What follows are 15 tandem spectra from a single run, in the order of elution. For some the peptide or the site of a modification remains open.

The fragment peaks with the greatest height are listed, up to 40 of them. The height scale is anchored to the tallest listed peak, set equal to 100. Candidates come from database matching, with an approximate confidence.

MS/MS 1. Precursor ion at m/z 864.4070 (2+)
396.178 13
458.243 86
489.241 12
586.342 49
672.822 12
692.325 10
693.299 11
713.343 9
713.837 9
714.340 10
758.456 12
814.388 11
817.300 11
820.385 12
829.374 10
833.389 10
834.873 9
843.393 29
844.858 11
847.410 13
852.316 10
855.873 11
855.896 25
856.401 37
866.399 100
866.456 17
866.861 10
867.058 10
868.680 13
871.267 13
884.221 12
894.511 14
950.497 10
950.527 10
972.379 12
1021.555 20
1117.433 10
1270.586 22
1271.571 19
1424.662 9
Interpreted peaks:
458.243: y3 +PWR
586.342: y4 +K
950.527: y8
1021.555: y9 +A
1424.662: y12 +C[Carbamidomethyl]QD
972.379: b9
1270.586: b12 +AVK
817.300: b8-H2O
855.896: precursor-NH3(2+)
856.401: precursor-NH3(2+) M+1
Interpretation: TTTC[Carbamidomethyl]QDAGHAVKPWR [likely, 75%] or anything else [long shot, 25%]
Observed mass: 1726.799 Da

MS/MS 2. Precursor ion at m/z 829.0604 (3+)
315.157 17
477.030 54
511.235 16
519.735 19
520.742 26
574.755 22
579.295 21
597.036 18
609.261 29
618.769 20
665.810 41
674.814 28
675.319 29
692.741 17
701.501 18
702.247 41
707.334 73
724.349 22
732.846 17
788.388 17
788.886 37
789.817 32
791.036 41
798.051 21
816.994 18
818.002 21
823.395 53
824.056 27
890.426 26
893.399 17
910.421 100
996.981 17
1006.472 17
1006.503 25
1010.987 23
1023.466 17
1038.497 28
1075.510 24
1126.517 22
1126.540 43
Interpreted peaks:
910.421: y8
1038.497: y9 +Q
1010.987: y18(2+)
1075.510: y19(2+) +E
707.334: b6
574.755: b10(2+)
674.814: b12(2+) +SL
724.349: b13(2+) +V
788.388: b14(2+) +Q
893.399: y8-NH3
511.235: y9-NH3(2+)
609.261: b11-H2O(2+)
665.810: b12-H2O(2+)
823.395: precursor-NH3(3+)
675.319: b12(2+) M+1
Interpretation: PHTELEPTQDSLVQPESHAQNK [very likely, 90%]
Observed mass: 2484.159 Da | Specificity: one end was not made by the enzyme

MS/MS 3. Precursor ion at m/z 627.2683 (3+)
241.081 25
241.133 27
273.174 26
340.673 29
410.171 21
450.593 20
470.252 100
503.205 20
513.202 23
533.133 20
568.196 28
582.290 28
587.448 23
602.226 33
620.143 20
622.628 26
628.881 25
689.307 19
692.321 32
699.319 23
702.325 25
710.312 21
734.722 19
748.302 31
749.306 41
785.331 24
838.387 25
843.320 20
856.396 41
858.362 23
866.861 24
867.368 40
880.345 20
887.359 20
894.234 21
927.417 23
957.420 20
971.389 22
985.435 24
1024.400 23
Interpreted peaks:
470.252: y4
856.396: y7 +EQE
985.435: y8 +E
785.331: y13(2+)
866.861: y14(2+) +Y
748.302: b6
1024.400: b8 +FE
710.312: y6-NH3
838.387: y7-H2O
858.362: y14-NH3(2+)
867.368: y14(2+) M+1
Interpretation: FYNN[Deamidated]HAFEEQEPPEK [toss-up, 50%] or FYN[Deamidated]NHAFEEQEPPEK [toss-up, 45%]
The site of the modification is ambiguous.
Observed mass: 1878.783 Da

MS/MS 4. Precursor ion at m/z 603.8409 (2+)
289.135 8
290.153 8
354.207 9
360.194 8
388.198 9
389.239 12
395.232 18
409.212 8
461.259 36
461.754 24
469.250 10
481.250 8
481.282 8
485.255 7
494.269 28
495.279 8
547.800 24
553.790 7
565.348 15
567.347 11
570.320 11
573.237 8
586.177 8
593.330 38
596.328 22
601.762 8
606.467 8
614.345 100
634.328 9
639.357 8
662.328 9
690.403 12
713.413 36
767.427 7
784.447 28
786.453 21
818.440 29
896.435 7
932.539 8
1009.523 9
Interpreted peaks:
389.239: y3 +LEK
614.345: y5 +PQ
713.413: y6 +V
784.447: y7 +A
461.259: y8(2+) +H
494.269: b5
593.330: b6 +V
690.403: b7 +P
818.440: b8 +Q
596.328: y5-H2O
767.427: y7-NH3
Interpretation: LATHAVPQLEK [near certain, 99%]
Observed mass: 1205.667 Da | Specificity: one end was not made by the enzyme

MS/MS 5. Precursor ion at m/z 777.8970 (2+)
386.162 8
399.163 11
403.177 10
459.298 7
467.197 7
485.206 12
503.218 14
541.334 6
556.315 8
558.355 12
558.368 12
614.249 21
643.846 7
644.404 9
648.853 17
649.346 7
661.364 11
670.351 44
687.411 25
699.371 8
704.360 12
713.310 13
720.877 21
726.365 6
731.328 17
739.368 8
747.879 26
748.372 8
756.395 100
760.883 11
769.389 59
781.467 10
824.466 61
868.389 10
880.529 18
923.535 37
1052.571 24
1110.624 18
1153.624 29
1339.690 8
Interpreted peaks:
459.298: y3 +K[Carbamyl]LR
558.368: y4 +V
687.411: y5 +E
824.466: y6 +H
923.535: y7 +V
1052.571: y8 +E
1153.624: y9 +T
1339.690: y10 +W
670.351: y10(2+)
720.877: y11(2+) +T
503.218: b4
731.328: b6 +EV
868.389: b7 +H
541.334: y4-NH3
485.206: b4-H2O
614.249: b5-H2O
713.310: b6-H2O
769.389: precursor-NH3(2+)
Interpretation: NTWTEVHEVK[Carbamyl]LR [very likely, 90%]
Observed mass: 1553.779 Da

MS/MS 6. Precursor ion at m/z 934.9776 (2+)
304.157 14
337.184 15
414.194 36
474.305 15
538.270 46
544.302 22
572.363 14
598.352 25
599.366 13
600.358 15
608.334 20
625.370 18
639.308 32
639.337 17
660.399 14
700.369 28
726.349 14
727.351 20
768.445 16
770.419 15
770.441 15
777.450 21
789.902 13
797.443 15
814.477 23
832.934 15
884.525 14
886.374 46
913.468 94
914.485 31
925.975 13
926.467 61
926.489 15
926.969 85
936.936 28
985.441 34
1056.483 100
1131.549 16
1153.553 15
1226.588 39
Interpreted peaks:
304.157: y2 +ER
538.270: y4 +PH
639.308: y5 +T
726.349: y6 +S
886.374: y7 +C[Carbamidomethyl]
985.441: y8 +V
1056.483: y9 +A
1226.588: y11 +GL
544.302: b5
884.525: b9
789.902: y15-H2O(2+)
414.194: b4-NH3
625.370: b6-H2O
925.975: precursor-H2O(2+)
926.467: precursor-NH3(2+)
926.969: precursor-NH3(2+) M+1
Interpretation: K[Carbamyl]TTGLVGLAVC[Carbamidomethyl]STPHER [very likely, 90%]
Observed mass: 1867.941 Da

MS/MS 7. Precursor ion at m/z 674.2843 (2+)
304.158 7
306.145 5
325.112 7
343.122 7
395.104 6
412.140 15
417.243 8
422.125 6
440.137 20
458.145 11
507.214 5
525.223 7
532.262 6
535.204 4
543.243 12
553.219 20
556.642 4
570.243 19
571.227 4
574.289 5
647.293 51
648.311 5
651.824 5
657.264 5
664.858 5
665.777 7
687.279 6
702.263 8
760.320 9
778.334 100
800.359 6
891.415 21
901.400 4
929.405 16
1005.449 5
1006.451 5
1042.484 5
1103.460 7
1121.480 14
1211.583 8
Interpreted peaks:
304.158: y2 +ER
417.243: y3 +I
532.262: y4 +D
647.293: y5 +D
778.334: y6 +M
891.415: y7 +L
1005.449: y8 +N
343.122: b4
570.243: b6 +NL
760.320: y6-H2O
1103.460: y9-NH3
325.112: b4-H2O
440.137: b5-NH3
553.219: b6-NH3
665.777: precursor-NH3(2+)
1006.451: y8 M+1
Interpretation: GST[Dehydrated]DNLMDDIER [toss-up, 45%] or GS[Dehydrated]TDNLMDDIER [long shot, 30%] or GSTD[Dehydrated]NLMDDIER [long shot, 10%]
The site of the modification is ambiguous.
Observed mass: 1346.554 Da

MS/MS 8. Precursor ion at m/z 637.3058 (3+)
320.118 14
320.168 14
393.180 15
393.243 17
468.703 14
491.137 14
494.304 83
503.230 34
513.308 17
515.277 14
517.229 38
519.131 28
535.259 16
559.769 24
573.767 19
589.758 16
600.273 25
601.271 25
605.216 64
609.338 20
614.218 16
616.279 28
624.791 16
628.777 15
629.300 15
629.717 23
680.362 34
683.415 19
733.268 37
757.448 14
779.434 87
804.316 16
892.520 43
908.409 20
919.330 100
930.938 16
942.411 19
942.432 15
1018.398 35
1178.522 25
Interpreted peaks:
494.304: y4
609.338: y5 +D
680.362: y6 +A
779.434: y7 +V
892.520: y8 +L
919.330: b8
1018.398: b9 +V
605.216: b5-H2O
733.268: b6-H2O
804.316: b7-H2O
Interpretation: QESYDQAD[Dehydrated]VLVADPHLK [toss-up, 50%] or QES[Dehydrated]YDQADVLVADPHLK [long shot, 15%] or QESYD[Dehydrated]QADVLVADPHLK [long shot, 15%] or QE[Dehydrated]SYDQADVLVADPHLK [long shot, 10%] or anything else [long shot, 10%]
The site of the modification is ambiguous.
Observed mass: 1908.896 Da

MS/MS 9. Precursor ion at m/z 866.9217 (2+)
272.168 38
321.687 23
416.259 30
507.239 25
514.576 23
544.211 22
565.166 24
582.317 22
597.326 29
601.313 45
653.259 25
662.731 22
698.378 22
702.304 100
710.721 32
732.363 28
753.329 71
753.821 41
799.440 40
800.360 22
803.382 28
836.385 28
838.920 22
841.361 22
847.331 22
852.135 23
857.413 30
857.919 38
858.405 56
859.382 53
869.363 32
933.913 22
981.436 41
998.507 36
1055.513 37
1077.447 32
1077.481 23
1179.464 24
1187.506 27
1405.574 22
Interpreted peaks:
272.168: y2 +PR
597.326: y5 +PLD
698.378: y6 +T
799.440: y7 +T
998.507: y9 +QA
753.329: y13-NH3(2+)
857.919: precursor-H2O(2+)
858.405: precursor-NH3(2+)
Interpretation: PLYM[Oxidation]DVQATTPLDPR [toss-up, 60%] or anything else [toss-up, 40%]
Observed mass: 1731.829 Da

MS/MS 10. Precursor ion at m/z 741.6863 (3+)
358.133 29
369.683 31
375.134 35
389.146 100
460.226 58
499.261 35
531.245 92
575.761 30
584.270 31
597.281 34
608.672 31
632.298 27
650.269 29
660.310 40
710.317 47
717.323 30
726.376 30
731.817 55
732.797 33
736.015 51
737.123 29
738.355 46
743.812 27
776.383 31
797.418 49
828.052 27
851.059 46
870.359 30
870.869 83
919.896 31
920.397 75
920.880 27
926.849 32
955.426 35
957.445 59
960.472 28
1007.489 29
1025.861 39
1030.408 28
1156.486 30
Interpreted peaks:
499.261: y4
726.376: y6 +QV
797.418: y7 +A
957.445: y8 +C[Carbamidomethyl]
375.134: b3 +C[Carbamidomethyl]VD
738.355: b6 +LHI
369.683: b6(2+)
584.270: b10(2+)
575.761: b10-NH3(2+)
736.015: precursor-NH3(3+)
Interpretation: C[Carbamidomethyl]VDLHIISNDVC[Carbamidomethyl]AQVHSQK [very likely, 90%]
Observed mass: 2222.037 Da | Specificity: one end was not made by the enzyme

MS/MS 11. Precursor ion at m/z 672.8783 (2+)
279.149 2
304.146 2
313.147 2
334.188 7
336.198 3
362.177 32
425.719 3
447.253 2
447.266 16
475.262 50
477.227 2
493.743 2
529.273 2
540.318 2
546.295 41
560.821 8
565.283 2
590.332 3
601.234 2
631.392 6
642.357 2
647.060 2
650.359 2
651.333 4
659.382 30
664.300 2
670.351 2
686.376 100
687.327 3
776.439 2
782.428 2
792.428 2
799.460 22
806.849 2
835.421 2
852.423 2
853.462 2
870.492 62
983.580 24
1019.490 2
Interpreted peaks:
686.376: y6
799.460: y7 +I
870.492: y8 +A
983.580: y9 +L
560.821: y10(2+) +H
362.177: b3 +[Glu->pyro-Glu]-ELH
475.262: b4 +L
546.295: b5 +A
659.382: b6 +I
782.428: y7-NH3
853.462: y8-NH3
334.188: a3
447.266: a4
Interpretation: [Glu->pyro-Glu]-ELHLAIPAEITR [toss-up, 40%] or anything else [toss-up, 60%]
Observed mass: 1343.742 Da

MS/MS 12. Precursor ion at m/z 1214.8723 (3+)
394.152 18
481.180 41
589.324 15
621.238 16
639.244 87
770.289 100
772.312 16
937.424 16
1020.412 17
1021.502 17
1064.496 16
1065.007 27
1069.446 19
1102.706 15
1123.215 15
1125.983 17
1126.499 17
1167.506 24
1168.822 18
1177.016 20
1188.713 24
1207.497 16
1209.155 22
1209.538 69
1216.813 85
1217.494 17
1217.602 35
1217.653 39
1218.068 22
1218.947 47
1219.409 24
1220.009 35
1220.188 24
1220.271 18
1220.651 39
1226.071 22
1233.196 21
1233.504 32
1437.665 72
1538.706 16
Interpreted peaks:
589.324: y5
937.424: y8 +C[Carbamidomethyl]ST
1064.496: y19(2+)
394.152: b3 +C[Pyro-carbamidomethyl]IH
481.180: b4 +S
639.244: b6 +SA
770.289: b7 +M
1069.446: b19(2+)
1125.983: b20(2+) +I
621.238: b6-H2O
1065.007: y19(2+) M+1
Interpretation: C[Pyro-carbamidomethyl]IHSSAMPQNYQDSLGHEVIVNNQC[Carbamidomethyl]STNSLQK [toss-up, 40%] or anything else [toss-up, 60%]
Observed mass: 3641.595 Da

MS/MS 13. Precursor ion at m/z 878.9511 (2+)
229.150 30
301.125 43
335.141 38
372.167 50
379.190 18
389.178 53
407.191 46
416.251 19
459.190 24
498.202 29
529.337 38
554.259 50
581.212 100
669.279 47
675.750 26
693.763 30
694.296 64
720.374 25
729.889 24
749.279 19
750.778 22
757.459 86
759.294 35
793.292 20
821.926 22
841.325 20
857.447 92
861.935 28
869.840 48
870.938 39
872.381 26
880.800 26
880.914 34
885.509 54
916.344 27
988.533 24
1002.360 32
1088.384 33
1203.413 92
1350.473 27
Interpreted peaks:
416.251: y3 +QLR
529.337: y4 +L
757.459: y6 +GK[Carbamyl]
885.509: y7 +Q
821.926: y14(2+)
301.125: b2 +NW
372.167: b3 +A
459.190: b4 +S
759.294: b7 +GQD
872.381: b8 +L
720.374: y13-NH3(2+)
498.202: b5-H2O
Interpretation: NWASGQDLQGK[Carbamyl]LQLR [very likely, 90%]
Observed mass: 1755.888 Da

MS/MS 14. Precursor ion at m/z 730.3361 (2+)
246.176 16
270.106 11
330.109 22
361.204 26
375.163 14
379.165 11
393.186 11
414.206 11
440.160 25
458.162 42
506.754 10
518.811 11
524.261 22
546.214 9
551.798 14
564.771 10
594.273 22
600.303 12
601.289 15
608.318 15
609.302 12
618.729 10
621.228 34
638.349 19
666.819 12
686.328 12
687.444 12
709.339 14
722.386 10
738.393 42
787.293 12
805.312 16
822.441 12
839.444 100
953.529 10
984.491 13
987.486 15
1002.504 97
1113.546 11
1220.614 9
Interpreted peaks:
246.176: y2 +VK
361.204: y3 +D
524.261: y4 +Y
738.393: y6 +TI
839.444: y7 +T
1002.504: y8 +Y
609.302: y10(2+) +SQ
330.109: b3 +C[Pyro-carbamidomethyl]VS
458.162: b4 +Q
621.228: b5 +Y
984.491: y8-H2O
1113.546: y9-NH3
600.303: y10-H2O(2+)
440.160: b4-H2O
805.312: b7-H2O
Interpretation: C[Pyro-carbamidomethyl]VSQYTTIYDVK [likely, 70%] or anything else [long shot, 30%]
Observed mass: 1458.658 Da

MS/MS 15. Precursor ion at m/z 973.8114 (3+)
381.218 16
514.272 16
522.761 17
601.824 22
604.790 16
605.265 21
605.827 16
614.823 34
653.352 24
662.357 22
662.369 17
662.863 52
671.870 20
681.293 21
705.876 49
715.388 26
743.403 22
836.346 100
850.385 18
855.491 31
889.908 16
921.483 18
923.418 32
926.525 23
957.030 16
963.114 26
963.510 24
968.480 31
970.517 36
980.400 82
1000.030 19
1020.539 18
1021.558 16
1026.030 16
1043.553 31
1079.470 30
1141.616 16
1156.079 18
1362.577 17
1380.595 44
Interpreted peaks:
836.346: y7
980.400: y9 +GS
1079.470: y10 +V
889.908: y17(2+)
855.491: b8
926.525: b9 +A
1141.616: b11 +SQ
681.293: y13-NH3(2+)
Interpretation: TPFVSPLLASQSLSIGNQVGSPESGHFY [toss-up, 60%] or anything else [toss-up, 40%]
Observed mass: 2918.412 Da

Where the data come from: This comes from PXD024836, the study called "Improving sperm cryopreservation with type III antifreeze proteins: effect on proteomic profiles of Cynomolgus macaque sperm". Experimental condition: organism: Macaca fascicularis; material: sperm. Enzymatic digestion was performed using trypsin. Instrument used: timsTOF Pro.